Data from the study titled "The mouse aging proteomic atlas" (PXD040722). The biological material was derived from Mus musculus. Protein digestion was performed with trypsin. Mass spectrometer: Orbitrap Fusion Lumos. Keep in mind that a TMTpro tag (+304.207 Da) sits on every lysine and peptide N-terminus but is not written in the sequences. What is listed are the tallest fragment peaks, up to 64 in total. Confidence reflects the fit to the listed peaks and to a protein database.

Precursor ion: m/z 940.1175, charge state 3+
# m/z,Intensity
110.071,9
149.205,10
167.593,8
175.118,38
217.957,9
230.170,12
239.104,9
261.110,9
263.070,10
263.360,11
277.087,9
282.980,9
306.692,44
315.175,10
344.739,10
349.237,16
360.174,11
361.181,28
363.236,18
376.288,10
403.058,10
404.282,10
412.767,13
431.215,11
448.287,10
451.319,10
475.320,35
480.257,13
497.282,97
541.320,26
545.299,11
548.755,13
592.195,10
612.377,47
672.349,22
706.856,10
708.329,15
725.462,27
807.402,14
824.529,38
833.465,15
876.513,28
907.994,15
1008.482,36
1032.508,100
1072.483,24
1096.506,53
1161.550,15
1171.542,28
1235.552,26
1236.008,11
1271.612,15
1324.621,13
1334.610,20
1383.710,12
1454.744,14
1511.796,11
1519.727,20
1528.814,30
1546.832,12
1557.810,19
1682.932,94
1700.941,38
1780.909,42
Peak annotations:
  110.071 imm. H
  175.118 y_1
  306.692 b_3²⁺
  363.236 b_4²⁺
  376.288 a_1
  404.282 b_1
  412.767 b_5²⁺
  448.287 b_6²⁺
  475.320 b_2
  541.320 b_8²⁺
  548.755 y_10²⁺
  612.377 b_3
  672.349 b_10²⁺
  706.856 b_11-H2O²⁺
  708.329 y_6
  725.462 b_4
  807.402 y_7-CH4SO
  824.529 b_5
  1032.508 y_10-CH4SO
  1096.506 y_10
  1161.550 y_11-CH4SO
  1324.621 y_12-CH4SO
Proposed peptides: {"VAHIVAGEM[+15.9949]DSYEPGAYTEGVM[+15.9949]R": 0.99}
Modified residues: oxidation on M9 and oxidation on M22 | Molecular formula: C115[13C]7H189N29[15N]2O41S2 | Theoretical neutral mass: 2817.3274 Da | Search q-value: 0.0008 | Source protein: Catenin alpha-3 (Ctnna3, Q65CL1) | Protein's organism: Mus musculus | Order not shown by the fragments: G7-E8, M9-D10, S11-E13, P14-Y17, T18-M22